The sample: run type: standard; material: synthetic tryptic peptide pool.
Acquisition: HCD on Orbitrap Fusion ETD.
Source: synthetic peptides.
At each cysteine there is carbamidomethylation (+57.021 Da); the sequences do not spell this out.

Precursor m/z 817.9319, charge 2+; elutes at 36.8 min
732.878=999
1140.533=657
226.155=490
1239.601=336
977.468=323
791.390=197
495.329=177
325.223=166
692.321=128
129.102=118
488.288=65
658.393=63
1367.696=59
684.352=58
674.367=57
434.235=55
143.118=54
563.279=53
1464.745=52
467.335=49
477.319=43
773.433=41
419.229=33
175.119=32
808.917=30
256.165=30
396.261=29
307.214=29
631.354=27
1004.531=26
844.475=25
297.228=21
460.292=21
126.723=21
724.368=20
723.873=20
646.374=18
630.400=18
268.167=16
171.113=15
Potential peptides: {"GLPKVYWVEESTAR": 0.99}
Mods: none | Calculated mass: 1633.8464 Da | Share of listed intensity explained: 92% | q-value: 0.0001 | Neutral mass: 1633.849 Da | Order not fixed by the main ion series: G1-L2, S11-A13
Fragment matches:
* 732.878 = y(12)(2+)
* 1140.533 = y(9)
* 226.155 = PK internal
* 1239.601 = y(10)
* 977.468 = y(8)
* 791.390 = y(7)
* 495.329 = b(5)
* 325.223 = PKV internal
* 692.321 = y(6)
* 488.288 = PKVY internal
* 658.393 = b(6)
* 1367.696 = y(11)
* 684.352 = y(11)(2+)
* 674.367 = PKVYW internal
* 434.235 = y(4)
* 143.118 = a(2)
* 563.279 = y(5)
* 1464.745 = y(12)
* 467.335 = a(5)
* 477.319 = b(5)-H2O
* 773.433 = PKVYWV internal
* 175.119 = y(1)
* 396.261 = b(4)
* 844.475 = b(7)
* 724.368 = y(12)-NH3(2+)
* 723.873 = y(12)-H2O(2+)
* 630.400 = a(6)
* 268.167 = b(3)
* 171.113 = b(2)